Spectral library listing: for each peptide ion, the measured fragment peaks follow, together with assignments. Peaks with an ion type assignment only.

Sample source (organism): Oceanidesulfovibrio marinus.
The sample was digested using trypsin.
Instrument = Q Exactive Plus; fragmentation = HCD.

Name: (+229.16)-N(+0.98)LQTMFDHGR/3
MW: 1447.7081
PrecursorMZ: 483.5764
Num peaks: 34
101.071 127 Imm-Q
104.053 488 Imm-M
110.071 212 Imm-H
112.087 28 Imm-R-NH3
120.081 441 Imm-F
175.119 229 y1
185.103 170 y3++
225.098 45 internal-DH-CO
230.170 114 intact tag
232.140 162 y2
242.616 78 y4++
253.093 33 internal-DH
307.146 31 y5-H2O++
316.150 136 y5++
345.196 268 b1
352.172 56 y3-NH3
369.199 999 y3
381.670 45 y6++
430.286 106 a2
458.280 406 b2
467.198 32 y4-NH3
477.573 38 precursor-H2O+++
558.345 49 a3
586.339 517 b3
613.283 35 y5-H2O
614.268 38 y5-NH3
631.294 554 y5
659.391 58 a4
669.375 155 b4-H2O
687.387 365 b4
762.334 156 y6
801.405 37 b5-NH3
818.428 73 b5
863.381 121 y7
Match probability: 99%

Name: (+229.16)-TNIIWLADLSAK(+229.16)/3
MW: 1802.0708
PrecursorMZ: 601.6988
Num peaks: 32
157.133 33 internal-LA-CO
159.091 776 Imm-W
183.113 20 internal-LS-H2O
185.128 62 internal-LA
201.123 119 internal-LS
229.118 26 internal-DL
230.170 175 intact tag
272.175 86 internal-IW-CO
300.154 163 internal-LAD
300.170 114 internal-IW
316.150 27 internal-DLS
371.206 28 internal-WLA
376.275 592 y1
445.260 74 b2
447.312 579 y2
486.235 86 internal-WLAD
516.333 35 y3-H2O
530.350 89 a3
534.344 999 y3
558.344 374 b3
643.433 35 a4
647.427 202 y4
671.428 971 b4
762.455 241 y5
815.482 22 y6-H2O
829.511 40 a5
833.492 179 y6
857.507 507 b5
946.573 29 y7
970.593 91 b6
1041.624 22 b7
1156.656 163 b8
Match probability: 99%

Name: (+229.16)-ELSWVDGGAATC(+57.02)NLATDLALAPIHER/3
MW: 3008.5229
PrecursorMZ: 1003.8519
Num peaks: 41
133.043 105 Imm-C(cam)
173.092 62 internal-AT
175.119 195 y1
185.128 66 internal-LA
200.139 47 internal-NL-CO
228.134 67 internal-NL
230.077 54 internal-DGG
230.170 114 intact tag
262.086 81 internal-TC(+57.02)
275.080 167 internal-C(+57.02)N
304.161 103 y2
326.182 51 y5++
359.212 88 b1
376.128 129 internal-TC(+57.02)N
388.164 101 internal-C(+57.02)NL
401.202 71 internal-LATD
441.220 161 y3
472.296 132 b2
489.212 71 internal-TC(+57.02)NL
537.277 463 y4-NH3
559.330 139 b3
634.330 51 y5-NH3
651.357 999 y5
722.394 675 y6
745.406 186 b4
835.478 515 y7
844.478 343 b5
906.516 486 y8
959.504 327 b6
1016.525 86 b7
1019.600 231 y9
1073.546 157 b8
1134.626 238 y10
1144.584 378 b9
1215.620 345 b10
1235.674 396 y11
1298.661 54 b11-H2O
1306.712 329 y12
1316.671 164 b11
1419.798 52 y13
1533.851 49 y14
Match probability: 99%

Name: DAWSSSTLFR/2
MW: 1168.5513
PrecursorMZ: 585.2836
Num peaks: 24
120.081 67 Imm-F
158.092 16 y1-NH3
159.076 153 a2
159.091 999 Imm-W
175.119 116 y1
187.071 79 b2
246.123 20 internal-WS-CO
258.123 16 internal-AW
274.118 28 internal-WS
305.161 22 y2-NH3
322.186 54 y2
355.139 17 b3-H2O
373.150 45 b3
435.270 33 y3
460.181 16 b4
483.737 20 y8-NH3++
536.318 49 y4
623.350 100 y5
692.372 11 y6-H2O
710.382 213 y6
779.404 30 y7-H2O
780.394 11 y7-NH3
797.414 441 y7
983.494 57 y8
Match probability: 99%

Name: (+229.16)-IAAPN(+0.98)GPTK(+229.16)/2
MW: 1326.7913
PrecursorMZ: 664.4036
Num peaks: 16
230.170 597 intact tag
315.259 142 a1
343.254 329 b1
376.275 191 y1
414.291 372 b2
422.242 87 y6++
457.332 66 a3
485.328 614 b3
574.375 79 y3
631.397 999 y4
655.400 37 precursor-H2O++
697.407 630 b5
825.461 41 y6-H2O
843.476 355 y6
914.516 36 y7
985.551 114 y8
Match probability: 99%

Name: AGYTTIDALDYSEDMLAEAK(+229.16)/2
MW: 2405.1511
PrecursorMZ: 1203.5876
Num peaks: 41
136.076 486 Imm-Y
185.092 143 internal-TT-H2O
203.102 77 internal-TT
221.092 89 internal-GY
230.170 220 intact tag
247.107 115 internal-YT-H2O
265.118 125 internal-YT
292.128 212 b3
300.155 120 internal-IDA
304.128 174 internal-GYT-H2O
322.139 99 internal-GYT
330.165 100 internal-TID
375.166 270 b4-H2O
376.275 920 y1
393.177 237 b4
401.202 75 internal-TIDA
431.214 70 internal-TTID
447.312 999 y2
466.229 123 a5
476.213 509 b5-H2O
494.224 190 b5
576.354 655 y3
579.313 95 a6
589.298 279 b6-H2O
607.310 78 b6
647.392 940 y4
704.324 141 b7-H2O
722.337 138 b7
760.476 447 y5
775.361 254 b8-H2O
793.370 120 b8
888.446 79 b9-H2O
891.517 398 y6
1006.544 326 y7
1135.585 272 y8
1222.619 707 y9
1385.682 456 y10
1500.708 713 y11
1613.793 318 y12
1684.826 166 y13
1799.859 292 y14
Match probability: 99%